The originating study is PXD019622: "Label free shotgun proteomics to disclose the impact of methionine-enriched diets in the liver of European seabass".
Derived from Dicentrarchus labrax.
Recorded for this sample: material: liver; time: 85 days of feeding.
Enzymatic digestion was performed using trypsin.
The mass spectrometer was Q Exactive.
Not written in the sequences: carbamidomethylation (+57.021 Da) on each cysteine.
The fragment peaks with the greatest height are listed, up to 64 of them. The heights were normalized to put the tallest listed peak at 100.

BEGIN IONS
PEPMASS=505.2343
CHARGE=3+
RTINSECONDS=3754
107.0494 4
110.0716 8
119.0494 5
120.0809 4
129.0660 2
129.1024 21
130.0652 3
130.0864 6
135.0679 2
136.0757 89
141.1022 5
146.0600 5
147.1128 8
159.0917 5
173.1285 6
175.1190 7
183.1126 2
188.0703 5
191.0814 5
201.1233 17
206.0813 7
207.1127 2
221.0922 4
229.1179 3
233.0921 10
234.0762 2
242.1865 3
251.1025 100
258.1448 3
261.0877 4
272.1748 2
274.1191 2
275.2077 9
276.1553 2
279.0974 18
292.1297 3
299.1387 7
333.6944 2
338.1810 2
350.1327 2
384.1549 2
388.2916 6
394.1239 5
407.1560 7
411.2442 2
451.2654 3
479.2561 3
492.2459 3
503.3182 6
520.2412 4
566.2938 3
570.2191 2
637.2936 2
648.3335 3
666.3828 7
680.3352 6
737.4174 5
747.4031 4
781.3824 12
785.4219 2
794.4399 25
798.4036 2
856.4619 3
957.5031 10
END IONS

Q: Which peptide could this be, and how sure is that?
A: DYDYYGAYDIKK
Reliability: confident

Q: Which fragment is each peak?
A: 129.0660: int. GA | 129.1024: y1-H2O | 130.0864: y1-NH3 | 136.0757: Imm-Y | 147.1128: y1 | 201.1233: int. DI-CO | 221.0922: int. YG | 229.1179: int. DI | 242.1865: int. IK | 251.1025: a2 | 261.0877: b2-H2O | 275.2077: y2 | 279.0974: b2 | 292.1297: int. YGA | 333.6944: y5++ | 350.1327: int. AYD | 384.1549: int. YYG | 388.2916: y3 | 394.1239: b3 | 407.1560: int. GAYD | 479.2561: y8++ | 503.3182: y4 | 666.3828: y5 | 737.4174: y6 | 794.4399: y7 | 957.5031: y8